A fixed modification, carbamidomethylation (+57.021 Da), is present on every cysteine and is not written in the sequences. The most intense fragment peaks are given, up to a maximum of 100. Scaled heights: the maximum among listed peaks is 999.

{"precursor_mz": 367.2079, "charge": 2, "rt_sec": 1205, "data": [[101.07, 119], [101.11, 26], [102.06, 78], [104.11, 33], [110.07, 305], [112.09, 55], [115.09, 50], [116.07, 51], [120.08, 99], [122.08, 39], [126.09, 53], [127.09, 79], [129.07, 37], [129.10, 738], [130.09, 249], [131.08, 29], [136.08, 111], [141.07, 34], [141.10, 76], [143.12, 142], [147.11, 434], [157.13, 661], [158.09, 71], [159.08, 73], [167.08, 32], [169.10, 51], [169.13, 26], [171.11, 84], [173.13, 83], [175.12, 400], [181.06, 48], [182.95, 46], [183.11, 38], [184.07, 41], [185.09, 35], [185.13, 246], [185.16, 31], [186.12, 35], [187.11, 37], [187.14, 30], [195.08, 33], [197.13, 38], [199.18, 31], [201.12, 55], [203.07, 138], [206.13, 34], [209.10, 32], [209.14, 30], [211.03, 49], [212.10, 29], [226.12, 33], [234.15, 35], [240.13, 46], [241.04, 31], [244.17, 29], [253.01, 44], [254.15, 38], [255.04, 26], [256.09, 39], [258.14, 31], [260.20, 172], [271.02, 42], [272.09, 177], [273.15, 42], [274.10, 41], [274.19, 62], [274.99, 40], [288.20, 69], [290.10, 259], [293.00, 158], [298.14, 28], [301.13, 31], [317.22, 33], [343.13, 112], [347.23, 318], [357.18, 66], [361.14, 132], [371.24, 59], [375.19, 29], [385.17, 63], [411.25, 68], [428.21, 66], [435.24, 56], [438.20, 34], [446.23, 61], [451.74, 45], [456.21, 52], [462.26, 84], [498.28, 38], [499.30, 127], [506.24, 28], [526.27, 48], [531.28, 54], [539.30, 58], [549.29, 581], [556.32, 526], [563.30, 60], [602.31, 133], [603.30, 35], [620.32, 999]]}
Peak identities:
147.11 y1
260.20 y2
347.23 y3
462.26 y4
549.29 y5
620.32 y6
185.13 b2
129.10 y1-H2O
130.09 y1-NH3
531.28 y5-H2O
602.31 y6-H2O
603.30 y6-NH3
254.15 b3-H2O
456.21 b5-H2O
157.13 a2
244.17 a3
256.09 ASD-H2O internal
272.09 SDS-H2O internal
274.10 ASD internal
290.10 SDS internal
361.14 ASDS internal
101.11 immonium K
Potential peptides:
1. LASDSLK, 0.99
Theoretical neutral mass: 732.4018 Da; Share of listed intensity explained: 51%; Backbone bonds with an ion: 6 of 6; Residues whose order the peaks leave open: none

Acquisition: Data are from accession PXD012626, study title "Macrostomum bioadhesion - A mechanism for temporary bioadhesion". Sample: Macrostomum lignano. Sample conditions: strain: DV1. Enzymatic digestion was performed using trypsin. Tandem mass spectra were obtained on Q Exactive by means of HCD fragmentation.